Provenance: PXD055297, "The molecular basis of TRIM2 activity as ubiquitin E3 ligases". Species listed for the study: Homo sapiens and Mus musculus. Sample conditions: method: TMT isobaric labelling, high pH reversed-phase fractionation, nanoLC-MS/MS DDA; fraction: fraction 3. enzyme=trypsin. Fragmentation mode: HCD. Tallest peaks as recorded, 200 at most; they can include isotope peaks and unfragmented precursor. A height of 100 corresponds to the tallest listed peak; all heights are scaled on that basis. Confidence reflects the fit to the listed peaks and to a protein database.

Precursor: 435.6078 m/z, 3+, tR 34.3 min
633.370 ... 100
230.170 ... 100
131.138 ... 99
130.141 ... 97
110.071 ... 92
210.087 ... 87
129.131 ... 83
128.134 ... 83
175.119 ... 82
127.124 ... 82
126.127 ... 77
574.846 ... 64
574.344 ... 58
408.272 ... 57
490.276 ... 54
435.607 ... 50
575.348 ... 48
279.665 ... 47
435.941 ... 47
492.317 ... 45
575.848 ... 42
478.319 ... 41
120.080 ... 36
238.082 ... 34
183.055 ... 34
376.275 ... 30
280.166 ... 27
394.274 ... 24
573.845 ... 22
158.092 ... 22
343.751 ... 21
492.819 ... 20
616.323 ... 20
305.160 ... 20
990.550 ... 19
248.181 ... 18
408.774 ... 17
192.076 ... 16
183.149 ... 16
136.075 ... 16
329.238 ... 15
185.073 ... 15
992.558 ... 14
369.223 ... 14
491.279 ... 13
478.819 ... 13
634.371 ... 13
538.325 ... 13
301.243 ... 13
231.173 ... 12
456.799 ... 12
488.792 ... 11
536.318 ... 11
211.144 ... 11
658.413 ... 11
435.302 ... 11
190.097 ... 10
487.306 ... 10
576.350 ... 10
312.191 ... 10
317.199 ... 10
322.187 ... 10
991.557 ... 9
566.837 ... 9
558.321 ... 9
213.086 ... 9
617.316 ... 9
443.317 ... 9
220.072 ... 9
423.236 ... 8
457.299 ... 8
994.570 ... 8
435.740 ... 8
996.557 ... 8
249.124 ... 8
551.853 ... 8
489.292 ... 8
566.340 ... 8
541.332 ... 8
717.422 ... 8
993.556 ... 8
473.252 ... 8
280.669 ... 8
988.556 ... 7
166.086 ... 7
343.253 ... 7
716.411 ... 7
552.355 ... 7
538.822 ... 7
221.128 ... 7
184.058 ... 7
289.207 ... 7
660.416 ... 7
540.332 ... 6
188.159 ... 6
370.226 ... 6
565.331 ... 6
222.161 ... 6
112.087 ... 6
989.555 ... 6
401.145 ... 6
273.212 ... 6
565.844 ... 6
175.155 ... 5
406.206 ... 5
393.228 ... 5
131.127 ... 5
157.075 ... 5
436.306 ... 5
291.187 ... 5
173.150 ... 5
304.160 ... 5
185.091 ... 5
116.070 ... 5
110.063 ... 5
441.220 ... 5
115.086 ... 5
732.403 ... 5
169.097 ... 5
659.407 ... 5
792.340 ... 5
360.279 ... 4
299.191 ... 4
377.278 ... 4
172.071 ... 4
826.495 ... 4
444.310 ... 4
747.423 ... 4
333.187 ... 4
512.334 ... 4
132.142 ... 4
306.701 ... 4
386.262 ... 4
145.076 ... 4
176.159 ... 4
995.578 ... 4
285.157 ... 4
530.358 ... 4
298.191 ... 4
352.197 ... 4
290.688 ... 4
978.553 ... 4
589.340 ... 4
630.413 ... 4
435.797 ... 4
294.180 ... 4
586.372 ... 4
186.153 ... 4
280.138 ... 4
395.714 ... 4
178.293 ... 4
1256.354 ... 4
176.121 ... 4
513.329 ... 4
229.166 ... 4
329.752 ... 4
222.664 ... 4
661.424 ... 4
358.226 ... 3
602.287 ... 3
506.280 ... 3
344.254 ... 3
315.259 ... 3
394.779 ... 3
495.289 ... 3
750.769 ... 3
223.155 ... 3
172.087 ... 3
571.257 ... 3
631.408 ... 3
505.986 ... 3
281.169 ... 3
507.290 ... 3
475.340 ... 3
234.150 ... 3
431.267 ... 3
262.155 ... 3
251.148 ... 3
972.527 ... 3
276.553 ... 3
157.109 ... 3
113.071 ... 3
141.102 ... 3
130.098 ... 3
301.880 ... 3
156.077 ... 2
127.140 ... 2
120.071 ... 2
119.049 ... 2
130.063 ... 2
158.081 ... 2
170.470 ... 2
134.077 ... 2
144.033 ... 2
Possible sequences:
#1 [TMT6plex]-VK[TMT6plex]EPAFR (confident)
Chemical formula: C55[13C]8H103N13[15N]2O14
Calculated mass: 1303.8018 Da
Intensity explained: 43%
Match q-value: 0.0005
Protein: Small vasohibin-binding protein (Svbp, Q99LQ4)
Position in protein: 12-18
Stretches of unproven order: none
Ion assignments: 230.170 [intact tag]; 131.138 [reporter ion]; 130.141 [reporter ion]; 129.131 [reporter ion]; 128.134 [reporter ion]; 175.119 [y1]; 127.124 [reporter ion]; 126.127 [reporter ion]; 408.272 [b3^2]; 490.276 [y4]; 435.607 [p^3]; 435.941 [p^3 isotope]; 492.317 [b5^2]; 120.080 [imm. F]; 158.092 [y1-NH3]; 343.751 [b2^2]; 492.819 [b5^2 isotope]; 305.160 [y2-NH3]; 408.774 [b3^2 isotope]; 329.238 [b1]; 491.279 [y4 isotope]; 301.243 [a1]; 231.173 [intact tag isotope]; 456.799 [b4^2]; 488.792 [y6^2]; 322.187 [y2]; 457.299 [b4^2 isotope]; 489.292 [y6^2 isotope]; 473.252 [y4-NH3]; 112.087 [imm. R-NH3]; 393.228 [y3]; 132.142 [reporter ion isotope]; 176.121 [y1 isotope]; 602.287 [y5-NH3]; 344.254 [b2^2 isotope]; 157.109 [y1-H2O]; 127.140 [reporter ion]